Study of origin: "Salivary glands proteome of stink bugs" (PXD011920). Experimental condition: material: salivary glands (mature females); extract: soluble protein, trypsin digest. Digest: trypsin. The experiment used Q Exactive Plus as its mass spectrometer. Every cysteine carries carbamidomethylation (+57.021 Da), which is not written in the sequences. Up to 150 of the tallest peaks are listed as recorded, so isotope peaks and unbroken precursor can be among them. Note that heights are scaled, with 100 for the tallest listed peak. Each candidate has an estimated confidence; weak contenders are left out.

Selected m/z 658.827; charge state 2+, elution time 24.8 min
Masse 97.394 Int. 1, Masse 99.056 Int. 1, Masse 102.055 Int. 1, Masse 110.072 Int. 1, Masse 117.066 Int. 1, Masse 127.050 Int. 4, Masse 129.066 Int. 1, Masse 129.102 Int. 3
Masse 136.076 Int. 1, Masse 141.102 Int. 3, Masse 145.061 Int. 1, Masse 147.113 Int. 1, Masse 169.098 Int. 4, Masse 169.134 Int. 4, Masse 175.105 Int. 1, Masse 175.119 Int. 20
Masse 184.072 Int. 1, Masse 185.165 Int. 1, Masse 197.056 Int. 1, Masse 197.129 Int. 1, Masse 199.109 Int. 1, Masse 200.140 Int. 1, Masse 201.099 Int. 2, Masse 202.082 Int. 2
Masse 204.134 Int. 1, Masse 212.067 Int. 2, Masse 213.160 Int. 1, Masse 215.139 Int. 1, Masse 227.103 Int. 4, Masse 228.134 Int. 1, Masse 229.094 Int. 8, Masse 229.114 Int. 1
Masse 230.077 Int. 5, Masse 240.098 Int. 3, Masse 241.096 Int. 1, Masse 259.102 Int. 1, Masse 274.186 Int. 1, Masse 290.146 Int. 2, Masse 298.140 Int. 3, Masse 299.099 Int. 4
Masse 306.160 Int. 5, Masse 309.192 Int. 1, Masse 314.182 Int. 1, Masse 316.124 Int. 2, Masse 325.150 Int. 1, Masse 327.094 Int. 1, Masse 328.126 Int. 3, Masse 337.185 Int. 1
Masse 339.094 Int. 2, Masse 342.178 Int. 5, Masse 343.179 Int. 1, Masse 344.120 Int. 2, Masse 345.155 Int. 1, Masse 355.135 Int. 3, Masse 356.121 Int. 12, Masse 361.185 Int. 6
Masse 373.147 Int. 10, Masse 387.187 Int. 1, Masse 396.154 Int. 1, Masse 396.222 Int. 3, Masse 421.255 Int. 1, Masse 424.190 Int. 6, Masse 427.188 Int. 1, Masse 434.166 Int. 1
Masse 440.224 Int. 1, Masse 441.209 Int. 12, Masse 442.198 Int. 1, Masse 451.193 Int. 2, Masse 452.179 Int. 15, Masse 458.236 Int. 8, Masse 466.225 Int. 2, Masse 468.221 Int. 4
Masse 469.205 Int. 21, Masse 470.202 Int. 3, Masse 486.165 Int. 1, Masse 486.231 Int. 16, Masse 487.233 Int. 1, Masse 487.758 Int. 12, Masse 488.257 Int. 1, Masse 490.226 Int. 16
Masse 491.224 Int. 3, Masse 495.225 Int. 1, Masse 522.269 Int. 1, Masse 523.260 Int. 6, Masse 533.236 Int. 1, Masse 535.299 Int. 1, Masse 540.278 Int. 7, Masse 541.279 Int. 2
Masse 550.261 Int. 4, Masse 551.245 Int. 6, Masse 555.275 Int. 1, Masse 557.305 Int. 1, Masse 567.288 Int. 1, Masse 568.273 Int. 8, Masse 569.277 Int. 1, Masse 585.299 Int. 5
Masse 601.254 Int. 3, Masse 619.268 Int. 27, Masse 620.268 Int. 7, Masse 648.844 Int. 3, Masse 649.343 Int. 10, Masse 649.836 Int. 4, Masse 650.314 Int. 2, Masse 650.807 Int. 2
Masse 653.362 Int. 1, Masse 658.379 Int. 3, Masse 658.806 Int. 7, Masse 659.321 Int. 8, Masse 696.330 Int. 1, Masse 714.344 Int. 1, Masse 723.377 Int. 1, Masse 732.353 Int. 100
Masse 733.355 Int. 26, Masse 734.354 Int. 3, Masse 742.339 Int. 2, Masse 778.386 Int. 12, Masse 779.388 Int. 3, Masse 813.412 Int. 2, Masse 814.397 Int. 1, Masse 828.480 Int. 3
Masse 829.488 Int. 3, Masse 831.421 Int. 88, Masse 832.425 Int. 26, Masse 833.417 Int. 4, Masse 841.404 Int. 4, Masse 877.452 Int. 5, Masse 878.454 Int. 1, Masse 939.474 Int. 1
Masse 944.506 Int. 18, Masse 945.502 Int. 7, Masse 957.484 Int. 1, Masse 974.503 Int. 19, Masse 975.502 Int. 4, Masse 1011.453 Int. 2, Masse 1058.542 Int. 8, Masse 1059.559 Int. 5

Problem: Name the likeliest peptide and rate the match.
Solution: GSNNLVLEEADR
Estimated confidence: very high, 99%

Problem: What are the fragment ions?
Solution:
732.353  y6
831.421  y7
619.268  y5
832.425  y7 iso1
733.355  y6 iso1
469.205  b5-NH3
175.119  y1
944.506  y8
490.226  y4
486.231  b5
356.121  b4-NH3
373.147  b4
568.273  b6-NH3
229.094  int(NN)
1058.542  y9
458.236  a5
620.268  y5 iso1
945.502  y8 iso1
361.185  y3
342.178  int(NNL)
585.299  b6
127.050  b2-H2O
468.221  b5-H2O
355.135  b4-H2O
601.254  y5-H2O
491.224  y4 iso1
734.354  y6 iso2
290.146  y2
201.099  int(NN-CO)
650.314  precursor-NH3^2
813.412  y7-H2O
202.082  int(SN)
316.124  int(SNN)
184.072  int(SN-H2O)
714.344  y6-H2O
569.277  b6-NH3 iso1
345.155  a4
145.061  b2
487.233  b5 iso1
557.305  a6
102.055  imm(E)
814.397  y7-NH3
228.134  int(NL)
200.140  int(NL-CO)
567.288  b6-H2O
185.165  int(LV-CO)
241.096  b3-H2O
259.102  b3
213.160  int(LV)
117.066  a2
343.179  int(NNL) iso1

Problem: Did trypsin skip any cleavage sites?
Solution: No missed sites.